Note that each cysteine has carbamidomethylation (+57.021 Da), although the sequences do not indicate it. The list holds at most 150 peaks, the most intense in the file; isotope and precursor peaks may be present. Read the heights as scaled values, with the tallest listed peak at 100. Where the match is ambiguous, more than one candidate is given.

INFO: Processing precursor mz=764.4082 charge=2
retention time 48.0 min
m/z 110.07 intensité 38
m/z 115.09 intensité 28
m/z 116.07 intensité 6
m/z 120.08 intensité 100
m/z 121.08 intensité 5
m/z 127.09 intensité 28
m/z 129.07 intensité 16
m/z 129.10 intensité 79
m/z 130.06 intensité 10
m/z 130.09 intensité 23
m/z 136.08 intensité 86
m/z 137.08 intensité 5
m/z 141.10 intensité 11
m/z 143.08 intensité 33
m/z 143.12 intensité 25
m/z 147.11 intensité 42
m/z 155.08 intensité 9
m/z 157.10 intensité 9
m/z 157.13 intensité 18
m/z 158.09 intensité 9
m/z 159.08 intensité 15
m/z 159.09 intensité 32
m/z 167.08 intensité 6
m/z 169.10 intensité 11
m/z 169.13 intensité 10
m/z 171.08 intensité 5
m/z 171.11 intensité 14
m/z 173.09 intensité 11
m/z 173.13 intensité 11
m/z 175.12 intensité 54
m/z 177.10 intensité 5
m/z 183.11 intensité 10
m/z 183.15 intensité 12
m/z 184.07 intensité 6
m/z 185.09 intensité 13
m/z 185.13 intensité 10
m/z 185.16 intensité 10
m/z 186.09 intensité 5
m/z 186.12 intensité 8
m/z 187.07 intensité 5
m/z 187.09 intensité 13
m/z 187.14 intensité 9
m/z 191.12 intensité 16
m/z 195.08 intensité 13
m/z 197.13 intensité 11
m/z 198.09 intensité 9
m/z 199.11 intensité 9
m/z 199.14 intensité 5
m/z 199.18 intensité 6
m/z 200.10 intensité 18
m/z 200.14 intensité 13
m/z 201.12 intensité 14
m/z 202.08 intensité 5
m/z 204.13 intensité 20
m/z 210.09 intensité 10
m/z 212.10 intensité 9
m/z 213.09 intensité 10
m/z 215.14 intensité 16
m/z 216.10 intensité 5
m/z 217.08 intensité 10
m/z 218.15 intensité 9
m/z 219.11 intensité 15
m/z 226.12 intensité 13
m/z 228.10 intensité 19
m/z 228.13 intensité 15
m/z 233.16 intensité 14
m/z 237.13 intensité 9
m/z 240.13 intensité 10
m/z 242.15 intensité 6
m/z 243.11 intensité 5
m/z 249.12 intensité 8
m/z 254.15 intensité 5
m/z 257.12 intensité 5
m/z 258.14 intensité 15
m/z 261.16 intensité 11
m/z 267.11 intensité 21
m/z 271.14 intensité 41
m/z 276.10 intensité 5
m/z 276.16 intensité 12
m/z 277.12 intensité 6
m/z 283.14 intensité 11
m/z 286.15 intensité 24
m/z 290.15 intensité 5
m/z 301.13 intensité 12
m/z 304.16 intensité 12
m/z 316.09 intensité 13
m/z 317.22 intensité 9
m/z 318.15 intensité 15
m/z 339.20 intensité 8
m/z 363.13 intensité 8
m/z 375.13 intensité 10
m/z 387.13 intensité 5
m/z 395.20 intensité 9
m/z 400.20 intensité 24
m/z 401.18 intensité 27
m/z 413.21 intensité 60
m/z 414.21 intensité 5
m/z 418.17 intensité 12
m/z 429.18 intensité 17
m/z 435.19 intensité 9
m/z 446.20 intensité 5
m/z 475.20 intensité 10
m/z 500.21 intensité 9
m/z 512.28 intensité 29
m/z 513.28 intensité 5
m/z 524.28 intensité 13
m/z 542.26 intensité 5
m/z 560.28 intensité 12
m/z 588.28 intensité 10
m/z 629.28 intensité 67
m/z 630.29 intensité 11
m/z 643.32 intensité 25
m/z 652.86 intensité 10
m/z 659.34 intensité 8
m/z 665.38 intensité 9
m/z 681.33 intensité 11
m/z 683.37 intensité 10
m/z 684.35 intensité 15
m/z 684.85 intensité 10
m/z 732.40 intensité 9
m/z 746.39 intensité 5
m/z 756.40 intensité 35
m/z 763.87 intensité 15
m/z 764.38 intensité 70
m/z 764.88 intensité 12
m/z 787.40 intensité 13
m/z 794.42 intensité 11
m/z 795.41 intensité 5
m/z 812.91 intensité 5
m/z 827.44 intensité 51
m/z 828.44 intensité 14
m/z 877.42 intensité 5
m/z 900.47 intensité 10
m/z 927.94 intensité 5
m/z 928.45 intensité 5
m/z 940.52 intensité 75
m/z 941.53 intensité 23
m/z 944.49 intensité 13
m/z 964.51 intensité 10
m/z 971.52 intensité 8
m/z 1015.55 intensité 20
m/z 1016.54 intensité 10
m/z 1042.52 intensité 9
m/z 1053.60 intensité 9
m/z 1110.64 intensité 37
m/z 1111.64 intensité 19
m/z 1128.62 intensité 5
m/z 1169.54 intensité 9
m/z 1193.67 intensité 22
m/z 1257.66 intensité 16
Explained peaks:
y1 147.11
y2 276.16
y3 413.21
y4 512.28
y5 643.32
y6 756.40
y7 827.44
y8 940.52
y10 1110.64
y11 1257.66
b2 143.08
b3 271.14
b4 418.17
b5 475.20
b6 588.28
y1-H2O 129.10
y1-NH3 130.09
y2-H2O 258.14
y3-H2O 395.20
y11-CH4SO 1193.67
y12-H2O++ 684.35
b6-CH4SO 524.28
a2 115.09
a6 560.28
p-CH4SO++ 732.40
M(ox)GI internal 318.15
imm H 110.07
y3 13C 414.21
y4 13C 513.28
y12-H2O++ 13C 684.85
y8 13C 941.53
y10 13C 1111.64
Proposed sequence: AAQM(ox)GILALMVHEK
P(correct): 0.99
Calculated monoisotopic mass: 1526.7949 Da; Precursor mass error: +4.5 ppm; Measured neutral mass: 1526.802 Da

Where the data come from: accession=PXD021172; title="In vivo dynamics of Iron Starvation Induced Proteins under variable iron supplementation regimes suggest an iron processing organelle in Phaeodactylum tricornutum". Organism: Phaeodactylum tricornutum. The sample: material: cells. The protein sample was treated with trypsin for digestion. Instrument used: Q Exactive Plus.